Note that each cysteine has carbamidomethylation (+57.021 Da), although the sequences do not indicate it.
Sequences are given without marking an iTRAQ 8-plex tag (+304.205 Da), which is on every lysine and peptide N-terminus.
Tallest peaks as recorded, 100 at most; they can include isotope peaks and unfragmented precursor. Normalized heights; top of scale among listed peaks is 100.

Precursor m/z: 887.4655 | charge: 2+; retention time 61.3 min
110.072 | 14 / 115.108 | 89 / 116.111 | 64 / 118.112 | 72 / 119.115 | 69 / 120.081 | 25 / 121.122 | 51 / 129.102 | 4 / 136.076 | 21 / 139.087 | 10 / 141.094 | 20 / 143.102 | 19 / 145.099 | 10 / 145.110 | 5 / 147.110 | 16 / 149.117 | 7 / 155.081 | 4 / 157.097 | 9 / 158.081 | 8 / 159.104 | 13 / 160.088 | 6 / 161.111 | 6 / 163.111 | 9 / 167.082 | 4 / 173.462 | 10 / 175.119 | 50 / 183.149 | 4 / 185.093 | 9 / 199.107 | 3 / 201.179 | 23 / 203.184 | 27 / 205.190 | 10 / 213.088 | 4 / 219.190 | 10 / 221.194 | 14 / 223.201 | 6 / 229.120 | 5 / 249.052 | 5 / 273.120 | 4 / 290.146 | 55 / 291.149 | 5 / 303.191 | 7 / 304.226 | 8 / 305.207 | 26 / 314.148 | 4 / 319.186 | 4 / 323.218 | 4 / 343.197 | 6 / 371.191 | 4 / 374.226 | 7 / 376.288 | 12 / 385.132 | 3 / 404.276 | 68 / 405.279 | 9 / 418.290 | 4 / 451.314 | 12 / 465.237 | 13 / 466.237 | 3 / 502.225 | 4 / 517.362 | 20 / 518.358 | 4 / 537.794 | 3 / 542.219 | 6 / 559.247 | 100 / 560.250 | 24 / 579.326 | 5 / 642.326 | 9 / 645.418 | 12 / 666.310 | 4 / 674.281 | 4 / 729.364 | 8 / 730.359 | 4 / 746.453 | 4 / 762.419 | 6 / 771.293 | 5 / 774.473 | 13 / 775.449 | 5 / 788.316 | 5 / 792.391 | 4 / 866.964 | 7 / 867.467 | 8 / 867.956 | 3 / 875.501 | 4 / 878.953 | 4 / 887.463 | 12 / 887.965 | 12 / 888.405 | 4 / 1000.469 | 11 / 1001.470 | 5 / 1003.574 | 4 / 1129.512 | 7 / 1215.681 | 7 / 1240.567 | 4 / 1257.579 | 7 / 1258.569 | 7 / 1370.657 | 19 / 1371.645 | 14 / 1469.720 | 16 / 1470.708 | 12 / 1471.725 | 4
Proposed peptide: VLQELVNDGPDDR [firm, 99%]
Formula: C68[13C]7H124N21[15N]O27
Monoisotopic mass: 1772.9211 Da
Precursor error: -2.6 ppm
Share of listed intensity explained: 60%
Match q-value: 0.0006
Observed mass: 1772.916 Da
Ion assignments: 115.108 [reporter ion], 116.111 [reporter ion], 118.112 [reporter ion], 119.115 [reporter ion], 121.122 [reporter ion], 155.081 [internal-GP], 175.119 [y1], 185.093 [internal-PD-CO], 213.088 [internal-PD], 273.120 [y2-NH3], 290.146 [y2], 291.149 [y2 iso1], 371.191 [internal-LQE], 376.288 [a1], 404.276 [b1], 405.279 [b1 iso1], 502.225 [y4], 517.362 [b2], 542.219 [y5-NH3], 559.247 [y5], 560.250 [y5 iso1], 645.418 [b3], 674.281 [y6], 771.293 [y7-NH3], 774.473 [b4], 788.316 [y7], 878.953 [prec-NH3(2+)], 887.463 [prec(2+)], 887.965 [prec(2+) iso1], 1000.469 [y9], 1001.470 [y9 iso1], 1129.512 [y10], 1215.681 [b8], 1240.567 [y11-NH3], 1257.579 [y11], 1370.657 [y12]

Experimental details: Taxon: Sus scrofa domesticus. Weaned piglets were fed a control diet (1.31% lysine), a lysine-deficient diet (0.83%), or a lysine-deficient diet followed by rescue with the control level, to test whether satellite cells and the mTORC1 pathway mediate lysine-driven muscle growth. Longissimus dorsi muscle from day 28 was analysed by 8-plex iTRAQ proteomics, with the three diet groups multiplexed in each run. Experimental condition: run type: fraction series; strain: Duroc x Landrace x Large White crossbred; material: longissimus dorsi skeletal muscle; multiplexed diets: control (1.31% lysine), lysine deficiency (0.83% lysine), lysine rescue, pooled reference; fraction: 8. Digestion of the proteins employed trypsin. Spectra were recorded on Orbitrap Fusion using HCD fragmentation.